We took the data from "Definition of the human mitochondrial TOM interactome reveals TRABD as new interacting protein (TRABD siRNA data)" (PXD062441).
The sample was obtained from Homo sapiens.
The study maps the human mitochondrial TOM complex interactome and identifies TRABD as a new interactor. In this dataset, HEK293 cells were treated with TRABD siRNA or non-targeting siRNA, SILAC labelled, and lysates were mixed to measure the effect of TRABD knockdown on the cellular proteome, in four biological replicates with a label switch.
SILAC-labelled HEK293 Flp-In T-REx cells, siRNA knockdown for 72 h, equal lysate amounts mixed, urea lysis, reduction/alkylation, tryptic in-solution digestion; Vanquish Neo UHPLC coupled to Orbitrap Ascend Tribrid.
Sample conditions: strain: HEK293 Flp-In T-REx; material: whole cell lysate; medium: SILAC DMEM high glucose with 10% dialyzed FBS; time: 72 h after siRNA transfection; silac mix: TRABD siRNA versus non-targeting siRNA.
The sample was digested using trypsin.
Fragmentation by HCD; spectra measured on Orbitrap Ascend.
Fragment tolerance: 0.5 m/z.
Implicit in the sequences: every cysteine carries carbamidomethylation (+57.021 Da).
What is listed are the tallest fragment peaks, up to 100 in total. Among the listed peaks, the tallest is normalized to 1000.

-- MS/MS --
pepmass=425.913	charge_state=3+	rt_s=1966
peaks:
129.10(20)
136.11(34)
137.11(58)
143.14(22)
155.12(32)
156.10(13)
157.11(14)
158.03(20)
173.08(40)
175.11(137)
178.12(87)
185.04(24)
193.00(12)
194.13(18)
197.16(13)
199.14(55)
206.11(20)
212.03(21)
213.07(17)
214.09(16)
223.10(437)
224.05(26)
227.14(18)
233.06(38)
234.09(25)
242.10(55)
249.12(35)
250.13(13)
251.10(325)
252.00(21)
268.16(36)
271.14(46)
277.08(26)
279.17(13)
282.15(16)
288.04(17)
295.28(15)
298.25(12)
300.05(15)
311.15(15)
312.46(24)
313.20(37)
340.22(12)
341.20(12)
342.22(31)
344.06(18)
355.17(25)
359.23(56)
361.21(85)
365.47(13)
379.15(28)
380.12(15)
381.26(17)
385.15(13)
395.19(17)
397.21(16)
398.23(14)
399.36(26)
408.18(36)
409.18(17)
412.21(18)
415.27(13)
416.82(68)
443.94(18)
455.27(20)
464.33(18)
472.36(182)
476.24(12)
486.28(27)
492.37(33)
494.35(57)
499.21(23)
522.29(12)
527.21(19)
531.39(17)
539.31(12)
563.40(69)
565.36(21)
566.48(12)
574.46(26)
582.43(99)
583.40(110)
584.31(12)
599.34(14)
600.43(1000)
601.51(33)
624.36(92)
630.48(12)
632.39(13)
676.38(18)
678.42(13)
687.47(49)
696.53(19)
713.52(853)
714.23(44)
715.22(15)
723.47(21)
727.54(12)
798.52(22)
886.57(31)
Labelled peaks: 155.12 is y1; 268.16 is y2; 494.35 is y4; 687.47 is y6; 886.57 is y8; 137.11 is y1-H2O; 251.10 is y2-NH3
Call: LFEAQGK[Label:13C(6)15N(2)]PELK[Label:13C(6)15N(2)] [likely]
Measured neutral mass: 1274.717 Da